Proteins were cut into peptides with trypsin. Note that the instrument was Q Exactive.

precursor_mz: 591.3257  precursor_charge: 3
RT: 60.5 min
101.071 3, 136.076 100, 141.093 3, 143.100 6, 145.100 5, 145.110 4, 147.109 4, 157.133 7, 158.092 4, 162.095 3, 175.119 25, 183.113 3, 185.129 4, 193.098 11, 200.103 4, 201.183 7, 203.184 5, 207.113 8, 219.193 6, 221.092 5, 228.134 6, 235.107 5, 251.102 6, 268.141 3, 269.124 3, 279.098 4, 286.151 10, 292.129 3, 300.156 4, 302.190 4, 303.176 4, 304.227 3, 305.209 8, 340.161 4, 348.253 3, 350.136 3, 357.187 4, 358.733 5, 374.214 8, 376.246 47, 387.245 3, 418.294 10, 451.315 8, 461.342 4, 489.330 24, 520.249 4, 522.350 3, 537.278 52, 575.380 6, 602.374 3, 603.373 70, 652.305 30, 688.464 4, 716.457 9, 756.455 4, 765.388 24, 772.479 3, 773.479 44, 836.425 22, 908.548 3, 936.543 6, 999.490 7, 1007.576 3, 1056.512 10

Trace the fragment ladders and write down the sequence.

For the precursor at m/z 591.3257 in charge state 3+, the neutral mass is 1770.955 Da.

In the y series, reading runs from the C-terminus and begins at water plus a proton (19.018):
y1 175.119: +156.101 = R
y2 303.176: +128.057 = Q
y3 374.214: +71.038 = A
y4 537.278: +163.064 = Y
y5 652.305: +115.027 = D
y6 765.388: +113.083 = L/I
y7 836.425: +71.037 = A
y8 999.490: +163.065 = Y
y9 1056.512: +57.022 = G
MH+ minus the last y ion: 715.45 = a gap, not read here

b series, N-terminal residue first, counted from a proton (1.007):
b1 376.246: +375.239 = A with the terminal +304.21
b2 489.330: +113.084 = L/I
b3 603.373: +114.043 = N
b4 716.457: +113.084 = L/I
b5 773.479: +57.022 = G
b6 936.543: +163.064 = Y
b7 1007.576: +71.033 = A

Calculated mass 1770.957 Da; matched peptide (+304.21)-ALNLGYALDYAQR. Telling L from I takes more than these masses.

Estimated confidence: 0.99
Explained peaks:
101.071  imm Q
136.076  imm Y
157.133  int(AL-CO)
158.092  y1-NH3
175.119  y1
185.129  int(AL)
193.098  int(GY-CO)
200.103  int(AQ)
207.113  int(YA-CO)
221.092  int(GY)
228.134  int(LN)
235.107  int(YA)
251.102  int(DY-CO)
279.098  int(DY)
286.151  y2-NH3
292.129  int(GYA)
300.156  int(ALD)
303.176  y2
348.253  a1
350.136  int(DYA)
357.187  y3-NH3
374.214  y3
376.246  b1
461.342  a2
489.330  b2
520.249  y4-NH3
537.278  y4
575.380  a3
603.373  b3
652.305  y5
688.464  a4
716.457  b4
756.455  b5-NH3
765.388  y6
773.479  b5
836.425  y7
908.548  a6
936.543  b6
999.490  y8
1007.576  b7
1056.512  y9